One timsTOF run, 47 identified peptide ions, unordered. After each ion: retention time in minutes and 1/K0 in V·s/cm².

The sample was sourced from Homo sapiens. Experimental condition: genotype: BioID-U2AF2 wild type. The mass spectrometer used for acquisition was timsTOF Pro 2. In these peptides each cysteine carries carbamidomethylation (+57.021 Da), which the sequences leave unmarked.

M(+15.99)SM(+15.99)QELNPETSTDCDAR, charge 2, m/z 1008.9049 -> 1/K0 1.158, RT 37.8 min
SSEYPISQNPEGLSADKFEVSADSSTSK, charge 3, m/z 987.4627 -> 1/K0 1.063, RT 65.4 min
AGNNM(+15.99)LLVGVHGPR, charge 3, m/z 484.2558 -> 1/K0 0.824, RT 44.8 min
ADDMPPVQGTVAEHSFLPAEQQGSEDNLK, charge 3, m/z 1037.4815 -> 1/K0 1.085, RT 70.9 min
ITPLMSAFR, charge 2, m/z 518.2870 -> 1/K0 0.889, RT 67.1 min
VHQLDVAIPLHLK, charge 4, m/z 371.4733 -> 1/K0 0.751, RT 64.4 min
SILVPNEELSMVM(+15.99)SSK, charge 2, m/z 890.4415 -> 1/K0 1.159, RT 74.8 min
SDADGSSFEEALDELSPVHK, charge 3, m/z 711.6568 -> 1/K0 0.945, RT 82.4 min
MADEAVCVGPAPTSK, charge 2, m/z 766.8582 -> 1/K0 1.047, RT 46.6 min
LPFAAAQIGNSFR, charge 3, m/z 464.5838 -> 1/K0 0.843, RT 73.7 min
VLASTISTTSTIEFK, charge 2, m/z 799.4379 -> 1/K0 1.077, RT 67.7 min
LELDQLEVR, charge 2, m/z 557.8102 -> 1/K0 0.922, RT 55.2 min
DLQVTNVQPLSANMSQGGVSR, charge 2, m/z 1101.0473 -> 1/K0 1.219, RT 70.0 min
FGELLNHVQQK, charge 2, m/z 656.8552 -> 1/K0 1.024, RT 46.9 min
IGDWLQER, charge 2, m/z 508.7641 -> 1/K0 0.862, RT 56.8 min
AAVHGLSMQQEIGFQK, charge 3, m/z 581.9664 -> 1/K0 0.847, RT 57.3 min
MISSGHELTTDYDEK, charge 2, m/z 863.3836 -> 1/K0 1.112, RT 41.6 min
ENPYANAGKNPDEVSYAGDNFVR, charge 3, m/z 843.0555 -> 1/K0 0.992, RT 57.7 min
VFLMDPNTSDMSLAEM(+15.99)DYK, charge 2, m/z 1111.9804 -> 1/K0 1.253, RT 81.4 min
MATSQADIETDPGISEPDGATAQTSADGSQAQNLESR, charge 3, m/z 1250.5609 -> 1/K0 1.256, RT 61.7 min
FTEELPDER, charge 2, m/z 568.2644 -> 1/K0 0.925, RT 47.5 min
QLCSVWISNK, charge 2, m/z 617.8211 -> 1/K0 0.953, RT 57.0 min
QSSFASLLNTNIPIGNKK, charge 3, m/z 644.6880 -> 1/K0 0.922, RT 75.6 min
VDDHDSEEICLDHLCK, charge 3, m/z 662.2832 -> 1/K0 0.965, RT 50.7 min
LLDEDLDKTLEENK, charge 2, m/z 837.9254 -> 1/K0 1.113, RT 61.4 min
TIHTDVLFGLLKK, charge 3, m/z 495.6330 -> 1/K0 0.825, RT 72.8 min
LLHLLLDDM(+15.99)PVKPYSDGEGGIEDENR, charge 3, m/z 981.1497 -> 1/K0 1.042, RT 73.1 min
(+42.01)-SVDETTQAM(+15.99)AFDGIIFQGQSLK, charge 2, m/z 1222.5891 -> 1/K0 1.331, RT 74.4 min
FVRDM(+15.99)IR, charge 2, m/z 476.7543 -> 1/K0 0.862, RT 41.0 min
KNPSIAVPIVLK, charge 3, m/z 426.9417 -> 1/K0 0.781, RT 63.2 min
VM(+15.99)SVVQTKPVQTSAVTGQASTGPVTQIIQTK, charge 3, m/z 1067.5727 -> 1/K0 1.139, RT 67.0 min
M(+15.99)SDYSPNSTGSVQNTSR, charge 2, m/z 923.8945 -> 1/K0 1.092, RT 30.8 min
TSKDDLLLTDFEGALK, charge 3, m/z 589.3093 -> 1/K0 0.846, RT 82.1 min
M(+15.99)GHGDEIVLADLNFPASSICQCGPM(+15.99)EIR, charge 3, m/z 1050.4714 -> 1/K0 1.058, RT 85.2 min
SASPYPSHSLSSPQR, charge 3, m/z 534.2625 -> 1/K0 0.826, RT 32.5 min
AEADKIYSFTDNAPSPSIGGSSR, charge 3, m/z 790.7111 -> 1/K0 0.938, RT 62.0 min
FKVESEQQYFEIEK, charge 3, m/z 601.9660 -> 1/K0 0.891, RT 60.9 min
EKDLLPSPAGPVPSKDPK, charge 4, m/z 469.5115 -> 1/K0 0.867, RT 47.3 min
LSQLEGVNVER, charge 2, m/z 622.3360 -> 1/K0 0.947, RT 49.9 min
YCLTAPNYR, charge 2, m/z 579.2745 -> 1/K0 0.931, RT 49.5 min
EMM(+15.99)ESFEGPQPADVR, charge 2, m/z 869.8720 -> 1/K0 1.092, RT 54.6 min
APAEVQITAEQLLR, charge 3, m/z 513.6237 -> 1/K0 0.823, RT 75.1 min
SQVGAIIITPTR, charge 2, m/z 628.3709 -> 1/K0 0.978, RT 59.9 min
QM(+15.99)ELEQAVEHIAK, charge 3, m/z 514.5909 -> 1/K0 0.851, RT 56.0 min
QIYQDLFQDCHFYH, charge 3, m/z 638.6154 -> 1/K0 0.931, RT 74.0 min
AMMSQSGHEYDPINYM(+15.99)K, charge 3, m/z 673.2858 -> 1/K0 0.915, RT 50.7 min
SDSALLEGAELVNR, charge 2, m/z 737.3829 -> 1/K0 1.023, RT 68.1 min